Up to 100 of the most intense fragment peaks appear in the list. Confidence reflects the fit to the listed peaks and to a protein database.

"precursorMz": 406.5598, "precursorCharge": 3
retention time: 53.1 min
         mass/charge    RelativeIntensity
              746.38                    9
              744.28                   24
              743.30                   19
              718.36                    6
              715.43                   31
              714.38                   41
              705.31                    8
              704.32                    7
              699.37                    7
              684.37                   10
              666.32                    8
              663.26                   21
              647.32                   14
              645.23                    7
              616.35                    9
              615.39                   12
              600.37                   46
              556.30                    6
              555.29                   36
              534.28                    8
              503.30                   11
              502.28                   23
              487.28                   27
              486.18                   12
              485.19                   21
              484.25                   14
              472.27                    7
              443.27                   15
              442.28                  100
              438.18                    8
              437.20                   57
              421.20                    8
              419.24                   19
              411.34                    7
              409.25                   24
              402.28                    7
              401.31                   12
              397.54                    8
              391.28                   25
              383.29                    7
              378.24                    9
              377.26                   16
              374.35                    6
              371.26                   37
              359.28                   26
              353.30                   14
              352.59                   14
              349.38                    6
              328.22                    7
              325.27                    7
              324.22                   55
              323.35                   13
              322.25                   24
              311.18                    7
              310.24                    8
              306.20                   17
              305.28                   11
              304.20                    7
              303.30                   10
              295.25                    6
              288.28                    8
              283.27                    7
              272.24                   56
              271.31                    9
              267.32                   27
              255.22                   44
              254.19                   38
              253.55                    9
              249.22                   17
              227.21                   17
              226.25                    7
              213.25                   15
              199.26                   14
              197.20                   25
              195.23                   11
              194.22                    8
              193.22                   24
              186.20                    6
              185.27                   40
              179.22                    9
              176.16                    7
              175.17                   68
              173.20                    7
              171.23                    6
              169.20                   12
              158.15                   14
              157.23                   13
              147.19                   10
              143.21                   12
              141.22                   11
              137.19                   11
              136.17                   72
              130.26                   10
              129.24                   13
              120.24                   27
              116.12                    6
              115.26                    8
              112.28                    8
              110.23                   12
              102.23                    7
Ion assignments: 442.28 (y4) | 175.17 (y1) | 437.20 (b4) | 272.24 (y2) | 324.22 (b3) | 255.22 (y2-NH3) | 254.19 (y2-H2O) | 371.26 (y3) | 555.29 (y5) | 391.28 (y7++) | 663.26 (b6) | 419.24 (b4-H2O) | 306.20 (b3-H2O) | 443.27 (y4 isotope) | 158.15 (y1-NH3) | 353.30 (y3-H2O) | 110.23 (immonium H) | 684.37 (y6) | 438.18 (b4 isotope) | 534.28 (b5) | 556.30 (y5 isotope)
Best match: EHGIPELAVPR
Probability correct: 0.99
Calculated mass: 1216.6564 Da
Precursor error: +0.9 ppm
Bond coverage: 8 of 10
Measured neutral mass: 1216.658 Da

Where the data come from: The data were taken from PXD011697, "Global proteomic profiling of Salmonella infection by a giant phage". Biological source: Salmonella phage SPN3US. The sample: material: cells; medium: M9CA medium with glucose. enzyme=trypsin. MS used: Orbitrap Fusion Lumos. Expect fragment mass errors of up to 0.5 m/z.